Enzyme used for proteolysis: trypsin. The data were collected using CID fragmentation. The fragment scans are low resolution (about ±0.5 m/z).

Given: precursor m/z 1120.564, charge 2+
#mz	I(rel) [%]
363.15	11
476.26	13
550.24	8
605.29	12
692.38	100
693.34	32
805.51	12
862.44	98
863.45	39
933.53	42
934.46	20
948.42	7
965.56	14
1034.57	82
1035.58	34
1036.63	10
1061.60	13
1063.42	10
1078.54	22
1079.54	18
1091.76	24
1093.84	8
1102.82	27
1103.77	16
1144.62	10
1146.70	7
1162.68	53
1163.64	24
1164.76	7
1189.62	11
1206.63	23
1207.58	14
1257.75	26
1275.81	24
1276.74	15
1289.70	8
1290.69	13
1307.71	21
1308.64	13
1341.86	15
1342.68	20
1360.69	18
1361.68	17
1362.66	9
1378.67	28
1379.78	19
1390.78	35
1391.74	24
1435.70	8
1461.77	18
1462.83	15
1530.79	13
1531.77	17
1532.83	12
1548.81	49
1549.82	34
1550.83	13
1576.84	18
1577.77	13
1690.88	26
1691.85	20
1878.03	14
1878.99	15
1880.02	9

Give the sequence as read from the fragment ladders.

The neutral mass calculated from the precursor m/z 1120.564 and charge 2+ is 2239.113 Da.

y ions: C-terminus first, starting mass water plus a proton (19.018):
y 363.15: +344.13 = a gap of unknown composition
y 476.26: +113.11 = L/I
y 605.29: +129.03 = E
y 692.38: +87.09 = S
y 805.51: +113.13 = L/I
y 862.44: +56.93 = G
y 933.53: +71.09 = A
y 1034.57: +101.04 = T
y 1162.68: +128.11 = K/Q
y 1275.81: +113.13 = L/I
y 1390.78: +114.97 = D
y 1461.77: +70.99 = A
y 1576.84: +115.07 = D
y 1690.88: +114.04 = N
Delta (MH+ - last y): 549.24 = a gap of unknown composition

Stepping through the b ions from the N-terminus, beginning from a proton (1.007):
b 550.24: +549.23 = a gap of unknown composition
b 965.56: +415.32 = a gap of unknown composition
b 1078.54: +112.98 = L/I
b 1206.63: +128.09 = K/Q
b 1307.71: +101.08 = T
b 1378.67: +70.96 = A
b 1435.70: +57.03 = G
b 1548.81: +113.11 = L/I
b 1878.03: +329.22 = a gap of unknown composition
From the final b ion to the whole peptide (MH+ minus water): 344.08 = a gap of unknown composition

These singly charged ions give only part of the sequence: (549.23 Da)NDADL(K/Q)TAGLSEL(344.13 Da). L stands for leucine or isoleucine, which have the same mass.

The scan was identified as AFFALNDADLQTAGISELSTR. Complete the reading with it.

549.23: AFFAL, 549.295 by calculation
344.13: STR, 344.181 by calculation
Whole peptide: calculated 2239.112 Da, measured 2239.113.

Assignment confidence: 0.99
Assignments:
363.15	y3
476.26	y4
550.24	b5
605.29	y5
692.38	y6
693.34	y6 iso1
805.51	y7
862.44	y8
863.45	y8 iso1
933.53	y9
934.46	y9 iso1
948.42	b9-NH3
965.56	b9
1034.57	y10
1035.58	y10 iso1
1061.60	b10-NH3
1078.54	b10
1079.54	b10 iso1
1144.62	y11-H2O
1162.68	y11
1163.64	y11 iso1
1189.62	b11-NH3
1206.63	b11
1207.58	b11 iso1
1257.75	y12-H2O
1275.81	y12
1276.74	y12 iso1
1289.70	b12-H2O
1290.69	b12-NH3
1307.71	b12
1308.64	b12 iso1
1360.69	b13-H2O
1378.67	b13
1379.78	b13 iso1
1390.78	y13
1391.74	y13 iso1
1435.70	b14
1461.77	y14
1462.83	y14 iso1
1530.79	b15-H2O
1531.77	b15-NH3
1532.83	b15-NH3 iso1
1548.81	b15
1549.82	b15 iso1
1576.84	y15
1577.77	y15 iso1
1690.88	y16
1691.85	y16 iso1
1878.03	b18
1878.99	b18 iso1